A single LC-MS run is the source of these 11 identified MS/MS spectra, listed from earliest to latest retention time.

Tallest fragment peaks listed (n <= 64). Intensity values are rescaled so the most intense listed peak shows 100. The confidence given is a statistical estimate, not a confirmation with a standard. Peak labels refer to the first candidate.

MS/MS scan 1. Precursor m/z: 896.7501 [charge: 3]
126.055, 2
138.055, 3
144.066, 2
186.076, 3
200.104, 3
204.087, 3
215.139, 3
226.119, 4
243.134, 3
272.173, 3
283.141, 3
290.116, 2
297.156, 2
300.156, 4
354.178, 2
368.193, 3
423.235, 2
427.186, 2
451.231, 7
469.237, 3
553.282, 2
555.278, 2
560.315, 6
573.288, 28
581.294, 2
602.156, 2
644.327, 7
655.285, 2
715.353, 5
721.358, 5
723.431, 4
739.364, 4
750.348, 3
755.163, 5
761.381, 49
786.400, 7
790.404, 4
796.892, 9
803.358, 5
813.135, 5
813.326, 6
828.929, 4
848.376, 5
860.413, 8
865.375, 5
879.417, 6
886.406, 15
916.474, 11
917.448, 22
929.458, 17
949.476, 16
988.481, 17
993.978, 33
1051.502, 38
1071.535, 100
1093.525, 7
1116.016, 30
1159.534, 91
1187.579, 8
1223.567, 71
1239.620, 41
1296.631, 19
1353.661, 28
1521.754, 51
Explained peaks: {"560.315": "y5", "860.413": "y8", "917.448": "y9", "988.481": "y10", "828.929": "y17^2", "929.458": "y19^2", "993.978": "y20^2", "1051.502": "y21^2", "1116.016": "y22^2", "1159.534": "y23^2", "1223.567": "y25^2", "243.134": "b2", "300.156": "b3", "886.406": "b18^2", "813.326": "b8-H2O", "215.139": "a2", "200.104": "internal-QA"}
Putative peptide: LEGASEDESNSRPVGTAAGGQDVQASR, probability 90%

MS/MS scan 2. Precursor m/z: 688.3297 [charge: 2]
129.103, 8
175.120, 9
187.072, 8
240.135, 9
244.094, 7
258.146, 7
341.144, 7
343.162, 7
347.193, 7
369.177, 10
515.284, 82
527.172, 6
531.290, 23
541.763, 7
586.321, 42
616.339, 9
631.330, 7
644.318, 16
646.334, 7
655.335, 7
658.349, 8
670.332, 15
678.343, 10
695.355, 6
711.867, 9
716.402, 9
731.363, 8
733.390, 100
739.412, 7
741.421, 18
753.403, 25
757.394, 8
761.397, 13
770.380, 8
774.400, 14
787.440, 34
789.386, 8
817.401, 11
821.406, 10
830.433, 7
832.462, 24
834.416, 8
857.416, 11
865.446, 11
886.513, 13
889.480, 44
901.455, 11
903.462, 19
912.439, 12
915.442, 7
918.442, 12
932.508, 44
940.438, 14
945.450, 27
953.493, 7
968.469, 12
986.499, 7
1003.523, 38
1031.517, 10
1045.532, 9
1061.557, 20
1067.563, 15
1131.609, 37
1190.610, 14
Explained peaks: {"347.193": "y3", "515.284": "y5", "586.321": "y6", "733.390": "y7", "832.462": "y8", "889.480": "y9", "1003.523": "y10", "187.072": "b2", "244.094": "b3", "129.103": "y1-H2O", "258.146": "y2-H2O", "986.499": "y10-NH3", "527.172": "b6-NH3", "240.135": "internal-APA", "369.177": "internal-PAAE"}
Putative peptide: GEGENGVFAPAAEK, probability 99%

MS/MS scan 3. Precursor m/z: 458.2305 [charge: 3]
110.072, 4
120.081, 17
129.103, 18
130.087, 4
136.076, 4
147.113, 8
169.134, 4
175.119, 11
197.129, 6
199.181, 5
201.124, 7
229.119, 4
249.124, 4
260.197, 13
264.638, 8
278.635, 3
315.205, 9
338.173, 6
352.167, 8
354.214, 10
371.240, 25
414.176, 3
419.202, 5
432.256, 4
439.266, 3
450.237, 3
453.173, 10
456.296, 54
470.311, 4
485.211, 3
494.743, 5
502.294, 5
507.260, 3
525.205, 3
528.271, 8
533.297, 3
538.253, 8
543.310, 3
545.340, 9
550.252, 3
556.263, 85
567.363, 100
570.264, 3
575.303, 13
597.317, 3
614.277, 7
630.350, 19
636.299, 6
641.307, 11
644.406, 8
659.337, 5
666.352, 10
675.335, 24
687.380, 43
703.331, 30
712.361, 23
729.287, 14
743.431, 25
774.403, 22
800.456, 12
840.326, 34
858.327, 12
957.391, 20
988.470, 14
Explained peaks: {"147.113": "y1", "260.197": "y2", "575.303": "y5", "712.361": "y6", "988.470": "y8", "494.743": "y8^2", "130.087": "y1-NH3", "550.252": "y9-H2O^2", "129.103": "a2", "110.072": "immonium H", "120.081": "immonium F"}
Putative peptide: GVVEFEHAEDLK, probability 90%

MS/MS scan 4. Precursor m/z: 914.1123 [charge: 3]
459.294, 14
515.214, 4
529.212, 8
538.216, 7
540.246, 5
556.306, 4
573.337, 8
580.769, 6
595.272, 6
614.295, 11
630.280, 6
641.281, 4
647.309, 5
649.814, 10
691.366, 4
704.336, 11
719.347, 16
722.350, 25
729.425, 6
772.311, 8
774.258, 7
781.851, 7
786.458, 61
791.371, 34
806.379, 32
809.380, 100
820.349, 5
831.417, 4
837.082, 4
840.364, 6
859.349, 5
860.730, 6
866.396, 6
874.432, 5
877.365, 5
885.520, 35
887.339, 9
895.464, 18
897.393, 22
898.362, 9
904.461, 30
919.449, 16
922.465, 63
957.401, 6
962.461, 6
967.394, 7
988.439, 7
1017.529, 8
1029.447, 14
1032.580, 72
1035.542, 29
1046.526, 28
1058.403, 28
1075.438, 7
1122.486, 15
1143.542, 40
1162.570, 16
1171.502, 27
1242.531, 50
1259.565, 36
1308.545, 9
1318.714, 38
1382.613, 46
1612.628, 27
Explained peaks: {"459.294": "y4", "573.337": "y5", "729.425": "y7", "786.458": "y8", "885.520": "y9", "1032.580": "y10", "1318.714": "y13", "1075.438": "b9", "538.216": "b9^2", "1259.565": "b11", "630.280": "b11^2", "556.306": "y5-NH3", "904.461": "y17-H2O^2", "897.393": "b8-H2O", "898.362": "b8-NH3", "1058.403": "b9-NH3", "529.212": "b9-H2O^2", "1171.502": "b10-NH3", "1242.531": "b11-NH3", "781.851": "b14-H2O^2"}
Putative peptide: QGSFHTEQC(+57.02)LAYGTQFVGGVNPSKK, probability 90%

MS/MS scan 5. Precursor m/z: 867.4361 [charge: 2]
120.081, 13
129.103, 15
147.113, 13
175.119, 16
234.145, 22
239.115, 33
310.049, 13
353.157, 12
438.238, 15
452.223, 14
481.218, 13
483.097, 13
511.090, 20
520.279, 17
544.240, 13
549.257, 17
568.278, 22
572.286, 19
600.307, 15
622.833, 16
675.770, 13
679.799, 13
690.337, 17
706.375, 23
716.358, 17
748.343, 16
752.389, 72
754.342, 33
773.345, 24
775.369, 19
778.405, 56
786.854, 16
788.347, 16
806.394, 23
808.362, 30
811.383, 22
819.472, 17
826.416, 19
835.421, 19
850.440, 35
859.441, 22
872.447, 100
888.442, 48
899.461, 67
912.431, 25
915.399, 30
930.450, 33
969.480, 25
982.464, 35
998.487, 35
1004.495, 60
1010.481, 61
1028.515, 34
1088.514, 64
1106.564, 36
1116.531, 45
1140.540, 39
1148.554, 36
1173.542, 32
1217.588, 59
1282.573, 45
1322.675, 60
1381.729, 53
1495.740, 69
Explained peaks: {"147.113": "y1", "520.279": "y4", "706.375": "y6", "819.472": "y7", "1106.564": "y10", "1381.729": "y13", "1495.740": "y14", "239.115": "b2", "353.157": "b3", "481.218": "b5", "915.399": "b9", "129.103": "y1-H2O", "1010.481": "b10-H2O", "549.257": "b11-H2O^2", "120.081": "immonium F"}
Putative peptide: THNGAFTGEISVEMIK, probability 99%

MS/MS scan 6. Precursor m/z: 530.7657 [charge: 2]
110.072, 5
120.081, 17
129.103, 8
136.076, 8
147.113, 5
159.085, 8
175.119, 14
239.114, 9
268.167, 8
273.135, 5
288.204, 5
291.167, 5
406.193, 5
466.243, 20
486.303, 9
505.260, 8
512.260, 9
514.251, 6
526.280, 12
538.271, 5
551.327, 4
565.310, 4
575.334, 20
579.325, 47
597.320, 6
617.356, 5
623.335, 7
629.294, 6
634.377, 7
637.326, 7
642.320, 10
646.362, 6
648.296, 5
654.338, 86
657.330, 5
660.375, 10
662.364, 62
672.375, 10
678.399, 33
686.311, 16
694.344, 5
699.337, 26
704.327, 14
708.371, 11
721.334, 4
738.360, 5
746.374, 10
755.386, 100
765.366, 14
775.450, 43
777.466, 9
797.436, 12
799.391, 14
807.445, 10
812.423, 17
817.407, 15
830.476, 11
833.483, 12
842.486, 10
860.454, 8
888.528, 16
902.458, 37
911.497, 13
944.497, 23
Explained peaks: {"175.119": "y1", "526.280": "y4", "597.320": "y5", "654.338": "y6", "755.386": "y7", "902.458": "y8", "738.360": "y7-NH3", "120.081": "immonium F"}
Putative peptide: SAFTGAFFGR, probability 99%
Probable second peptide in the scan: ATLISPFVGR (2+), giving y5 575.334, y6 662.364, y7 775.450, y8 888.528

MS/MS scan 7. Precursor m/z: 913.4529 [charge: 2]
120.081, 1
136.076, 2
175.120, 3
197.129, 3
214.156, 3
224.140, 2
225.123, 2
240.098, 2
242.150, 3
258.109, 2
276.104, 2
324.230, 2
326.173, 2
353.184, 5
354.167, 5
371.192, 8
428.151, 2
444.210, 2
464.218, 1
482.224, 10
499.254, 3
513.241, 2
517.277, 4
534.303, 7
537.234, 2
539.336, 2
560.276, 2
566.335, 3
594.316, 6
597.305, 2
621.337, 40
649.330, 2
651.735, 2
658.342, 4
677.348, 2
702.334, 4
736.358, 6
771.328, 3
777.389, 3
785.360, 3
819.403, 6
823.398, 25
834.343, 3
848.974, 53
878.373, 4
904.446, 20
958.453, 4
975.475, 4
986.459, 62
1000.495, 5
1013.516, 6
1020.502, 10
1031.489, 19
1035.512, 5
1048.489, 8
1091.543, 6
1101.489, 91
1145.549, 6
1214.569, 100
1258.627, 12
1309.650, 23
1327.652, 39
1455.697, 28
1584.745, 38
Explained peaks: {"175.120": "y1", "534.303": "y4", "621.337": "y5", "736.358": "y6", "823.398": "y7", "986.459": "y8", "1101.489": "y9", "1214.569": "y10", "1327.652": "y11", "1455.697": "y12", "1584.745": "y13", "242.150": "b2", "371.192": "b3", "499.254": "b4", "517.277": "y4-NH3", "1309.650": "y11-H2O", "224.140": "b2-H2O", "225.123": "b2-NH3", "353.184": "b3-H2O", "354.167": "b3-NH3", "482.224": "b4-NH3", "594.316": "b5-H2O", "214.156": "a2", "904.446": "parent-H2O^2", "240.098": "internal-EQ-H2O", "258.109": "internal-EQ", "136.076": "immonium Y"}
Putative peptide: QLEQLLDYSDSPYVR, probability 99%

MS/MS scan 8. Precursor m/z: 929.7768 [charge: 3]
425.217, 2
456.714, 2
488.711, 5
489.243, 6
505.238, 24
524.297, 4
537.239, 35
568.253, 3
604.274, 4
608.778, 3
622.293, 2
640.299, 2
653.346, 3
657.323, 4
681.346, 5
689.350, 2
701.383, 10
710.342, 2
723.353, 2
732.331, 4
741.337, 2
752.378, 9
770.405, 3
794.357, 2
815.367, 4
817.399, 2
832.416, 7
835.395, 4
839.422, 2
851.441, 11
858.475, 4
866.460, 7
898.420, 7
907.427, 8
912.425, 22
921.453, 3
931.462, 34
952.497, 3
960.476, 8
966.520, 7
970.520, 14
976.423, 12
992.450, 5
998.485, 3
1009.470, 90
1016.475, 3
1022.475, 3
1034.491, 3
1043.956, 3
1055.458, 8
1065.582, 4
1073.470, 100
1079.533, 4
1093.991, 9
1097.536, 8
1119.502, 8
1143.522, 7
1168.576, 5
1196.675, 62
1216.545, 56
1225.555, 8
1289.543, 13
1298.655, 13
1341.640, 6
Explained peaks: {"489.243": "y4", "604.274": "y5", "732.331": "y6", "976.423": "y8", "488.711": "y8^2", "1073.470": "y9", "537.239": "y9^2", "1289.543": "y11", "1009.470": "y18^2", "657.323": "b7", "770.405": "b8", "815.367": "y7-CH4SO", "912.425": "y8-CH4SO", "456.714": "y8-CH4SO^2", "1055.458": "y9-H2O", "505.238": "y9-CH4SO^2", "1225.555": "y11-CH4SO", "425.217": "b5-H2O", "640.299": "b7-NH3", "866.460": "b9-NH3", "966.520": "b10-H2O", "1065.582": "b11-H2O"}
Putative peptide: ANGSIVDLLTVNETASEPPM(+15.99)QDAENR, probability 90%

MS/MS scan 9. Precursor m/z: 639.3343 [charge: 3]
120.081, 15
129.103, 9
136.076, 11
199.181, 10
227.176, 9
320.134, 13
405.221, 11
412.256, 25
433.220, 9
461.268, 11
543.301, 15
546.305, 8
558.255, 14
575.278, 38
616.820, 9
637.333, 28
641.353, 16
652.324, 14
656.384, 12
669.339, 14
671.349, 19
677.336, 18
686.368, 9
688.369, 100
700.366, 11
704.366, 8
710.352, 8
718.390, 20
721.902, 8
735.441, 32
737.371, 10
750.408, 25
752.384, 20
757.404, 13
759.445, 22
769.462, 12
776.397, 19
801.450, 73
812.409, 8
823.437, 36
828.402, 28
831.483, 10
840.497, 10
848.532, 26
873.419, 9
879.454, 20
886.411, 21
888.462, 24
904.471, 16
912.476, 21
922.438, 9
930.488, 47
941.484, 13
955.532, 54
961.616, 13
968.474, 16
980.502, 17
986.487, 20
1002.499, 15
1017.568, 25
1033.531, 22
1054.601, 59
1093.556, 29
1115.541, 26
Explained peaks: {"575.278": "y5", "688.369": "y6", "801.450": "y7", "930.488": "y8", "1093.556": "y9", "405.221": "b3", "752.384": "b6", "823.437": "b7", "986.487": "b8", "1115.541": "b9", "671.349": "b11^2", "129.103": "y1-H2O", "558.255": "y5-NH3", "912.476": "y8-H2O", "968.474": "b8-H2O", "776.397": "b13-H2O^2", "812.409": "b14-NH3^2", "120.081": "immonium F", "136.076": "immonium Y"}
Putative peptide: FKEISFAYEILNNAEK, probability 90%
Probable second peptide in the scan: KISELDAFLKEPALNEANLSNLK (4+), giving b6 686.368, b7 757.404, b8 904.471, b9 1017.568

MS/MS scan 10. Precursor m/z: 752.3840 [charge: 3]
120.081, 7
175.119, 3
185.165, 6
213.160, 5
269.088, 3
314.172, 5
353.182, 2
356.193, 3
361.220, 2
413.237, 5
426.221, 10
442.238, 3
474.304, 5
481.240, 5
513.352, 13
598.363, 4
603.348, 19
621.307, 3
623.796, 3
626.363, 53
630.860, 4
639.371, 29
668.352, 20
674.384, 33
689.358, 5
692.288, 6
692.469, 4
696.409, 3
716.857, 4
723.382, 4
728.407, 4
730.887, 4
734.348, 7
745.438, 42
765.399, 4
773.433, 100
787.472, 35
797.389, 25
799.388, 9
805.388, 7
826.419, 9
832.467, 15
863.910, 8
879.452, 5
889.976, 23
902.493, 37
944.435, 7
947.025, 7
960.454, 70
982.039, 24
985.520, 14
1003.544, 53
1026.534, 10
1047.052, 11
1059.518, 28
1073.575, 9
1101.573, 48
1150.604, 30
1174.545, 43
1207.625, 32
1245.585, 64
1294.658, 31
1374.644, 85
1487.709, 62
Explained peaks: {"175.119": "y1", "426.221": "y3", "668.352": "y5", "797.389": "y6", "960.454": "y7", "1059.518": "y8", "1174.545": "y9", "1245.585": "y10", "1374.644": "y11", "1487.709": "y12", "213.160": "b2", "413.237": "b4", "799.388": "y13-H2O^2", "863.910": "y14-NH3^2", "185.165": "a2", "314.172": "internal-LAE", "356.193": "internal-VQQ"}
Putative peptide: VLAEVQQLEADVYELEHNR, probability 99%

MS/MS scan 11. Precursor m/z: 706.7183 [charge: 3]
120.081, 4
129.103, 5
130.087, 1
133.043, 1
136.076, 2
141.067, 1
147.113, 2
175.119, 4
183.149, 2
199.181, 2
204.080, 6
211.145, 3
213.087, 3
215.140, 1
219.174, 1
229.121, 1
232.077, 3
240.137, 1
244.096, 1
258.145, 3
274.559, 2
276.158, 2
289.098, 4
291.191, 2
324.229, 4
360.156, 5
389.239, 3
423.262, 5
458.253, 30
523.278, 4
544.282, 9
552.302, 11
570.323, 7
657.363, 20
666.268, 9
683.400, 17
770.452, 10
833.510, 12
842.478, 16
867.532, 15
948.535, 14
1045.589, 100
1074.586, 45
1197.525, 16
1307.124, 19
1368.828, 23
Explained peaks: {"147.113": "y1", "276.158": "y2", "389.239": "y3", "833.510": "y7", "948.535": "y8", "1045.589": "y9", "1368.828": "y12", "232.077": "b2", "289.098": "b3", "129.103": "y1-H2O", "130.087": "y1-NH3", "258.145": "y2-H2O", "842.478": "y15-NH3^2", "133.043": "a1", "204.080": "a2", "183.149": "internal-PL-CO", "211.145": "internal-PL", "213.087": "internal-PD", "244.096": "internal-GEG", "324.229": "internal-PLL", "360.156": "internal-PDF", "544.282": "internal-PDFLA", "657.363": "internal-PDFLAL", "120.081": "immonium F"}
Putative peptide: C(+57.02)AGEGFKPLLPDFLALLEK, probability 99%

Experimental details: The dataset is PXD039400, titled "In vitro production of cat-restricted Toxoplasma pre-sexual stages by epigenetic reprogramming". Species in the dataset: Homo sapiens and Toxoplasma gondii RH. The sample: strain: RH AP2XII-1 mAID / AP2XI-2 mAID; material: infected human foreskin fibroblast cells; genotype: AP2XII-1 and AP2XI-2 conditional double knockdown (auxin-inducible degron); treatment: indole-3-acetic acid (AP2 depletion); time: 48 h; medium: DMEM with 10% fetal bovine serum. Enzyme used for proteolysis: trypsin. The experiment used Q Exactive HF as its mass spectrometer.